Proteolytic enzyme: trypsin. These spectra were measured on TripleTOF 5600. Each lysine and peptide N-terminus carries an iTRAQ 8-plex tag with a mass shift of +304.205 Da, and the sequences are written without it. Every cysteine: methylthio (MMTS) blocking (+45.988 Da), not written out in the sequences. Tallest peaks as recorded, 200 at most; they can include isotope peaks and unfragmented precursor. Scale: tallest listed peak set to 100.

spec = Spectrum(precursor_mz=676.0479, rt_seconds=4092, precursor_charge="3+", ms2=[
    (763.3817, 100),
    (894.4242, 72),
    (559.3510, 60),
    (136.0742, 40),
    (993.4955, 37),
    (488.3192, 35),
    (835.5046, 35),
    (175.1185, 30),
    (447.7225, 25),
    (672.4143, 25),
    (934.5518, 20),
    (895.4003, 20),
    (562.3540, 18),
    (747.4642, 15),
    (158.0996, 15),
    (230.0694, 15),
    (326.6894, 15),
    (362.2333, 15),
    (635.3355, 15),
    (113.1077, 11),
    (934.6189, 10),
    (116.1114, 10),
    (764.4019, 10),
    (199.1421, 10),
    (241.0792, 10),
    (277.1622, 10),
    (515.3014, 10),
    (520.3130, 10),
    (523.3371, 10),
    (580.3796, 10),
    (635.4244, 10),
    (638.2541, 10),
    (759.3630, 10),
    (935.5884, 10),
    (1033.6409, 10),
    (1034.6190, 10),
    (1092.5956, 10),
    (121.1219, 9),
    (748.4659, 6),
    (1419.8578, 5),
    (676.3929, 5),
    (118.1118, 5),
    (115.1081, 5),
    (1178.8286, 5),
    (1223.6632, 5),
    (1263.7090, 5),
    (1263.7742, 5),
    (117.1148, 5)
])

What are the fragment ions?
m/z 175.1185: y1 +R
m/z 488.3192: y4 +SLI
m/z 559.3510: y5 +A
m/z 835.5046: y7 +YL
m/z 1033.6409: y9 +VV
m/z 1263.7742: y11 +MV
m/z 520.3130: b2 +TN
m/z 635.3355: b3 +D
m/z 763.3817: b4 +Q
m/z 894.4242: b5 +M
m/z 993.4955: b6 +V
m/z 199.1421: internal VV
m/z 136.0742: imm. Y
m/z 113.1077: tag reporter
m/z 115.1081: tag reporter
m/z 116.1114: tag reporter
m/z 117.1148: tag reporter
m/z 118.1118: tag reporter
m/z 121.1219: tag reporter

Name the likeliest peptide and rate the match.
  TNDQMVVVYLASLIR (0.99)

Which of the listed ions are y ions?
y1, y4, y5, y7, y9 and y11.